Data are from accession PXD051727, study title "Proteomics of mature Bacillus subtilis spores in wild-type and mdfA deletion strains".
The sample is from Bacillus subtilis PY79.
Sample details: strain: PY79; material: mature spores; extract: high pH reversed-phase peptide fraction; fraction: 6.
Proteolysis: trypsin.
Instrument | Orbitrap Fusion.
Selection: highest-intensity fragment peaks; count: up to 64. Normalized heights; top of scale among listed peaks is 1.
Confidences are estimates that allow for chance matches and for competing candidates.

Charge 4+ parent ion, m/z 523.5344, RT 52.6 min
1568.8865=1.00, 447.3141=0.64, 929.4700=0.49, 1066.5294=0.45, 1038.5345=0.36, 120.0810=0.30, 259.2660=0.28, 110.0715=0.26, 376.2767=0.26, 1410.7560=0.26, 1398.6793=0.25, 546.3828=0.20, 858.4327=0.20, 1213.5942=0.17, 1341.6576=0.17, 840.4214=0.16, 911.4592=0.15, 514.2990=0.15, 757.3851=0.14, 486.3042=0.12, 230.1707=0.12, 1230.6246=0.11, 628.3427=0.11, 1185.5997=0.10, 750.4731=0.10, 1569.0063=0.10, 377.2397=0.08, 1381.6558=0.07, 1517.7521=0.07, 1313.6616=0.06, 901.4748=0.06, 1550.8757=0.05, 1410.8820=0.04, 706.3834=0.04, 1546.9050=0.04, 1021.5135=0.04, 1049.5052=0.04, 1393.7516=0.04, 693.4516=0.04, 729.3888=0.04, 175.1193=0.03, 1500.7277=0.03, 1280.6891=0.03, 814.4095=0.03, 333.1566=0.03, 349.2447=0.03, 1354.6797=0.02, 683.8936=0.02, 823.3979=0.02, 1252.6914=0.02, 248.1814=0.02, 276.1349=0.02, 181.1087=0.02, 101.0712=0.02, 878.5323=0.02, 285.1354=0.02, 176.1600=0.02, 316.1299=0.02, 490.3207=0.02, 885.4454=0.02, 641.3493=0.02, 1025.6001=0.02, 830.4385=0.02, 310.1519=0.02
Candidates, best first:
#1 [TMT6plex]-FHNETAHFQGFVAK[TMT6plex]: 99%
Molecular formula: C92[13C]8H145N23[15N]2O24
Calculated mass: 2090.1103 Da
Mass error: -0.9 ppm
Cleavages seen: 13 of 13
Protein: Putative monooxygenase YcnE (ycnE, P94425)
Measured neutral mass: 2090.108 Da
Residues whose order the peaks leave open: none
Marked peaks: y2 at 447.3141, b6 at 929.4700, b7 at 1066.5294, a7 at 1038.5345, Imm-F at 120.0810, Imm-H at 110.0715, y1 at 376.2767, b10 at 1398.6793, y3 at 546.3828, b5 at 858.4327, b8 at 1213.5942, b9 at 1341.6576, b5-H2O at 840.4214, b6-H2O at 911.4592, b2 at 514.2990, b4 at 757.3851, a2 at 486.3042, intact tag at 230.1707, b3 at 628.3427, a8 at 1185.5997, y5 at 750.4731, b1 at 377.2397, b10-NH3 at 1381.6558, a9 at 1313.6616, a6 at 901.4748, b7-NH3 at 1049.5052, y4 at 693.4516, a4 at 729.3888, int. FQG at 333.1566, a1 at 349.2447, int. FQ at 276.1349, Imm-Q at 101.0712, y6 at 878.5323, int. HF at 285.1354, y7 at 1025.6001, a5 at 830.4385, int. TAH at 310.1519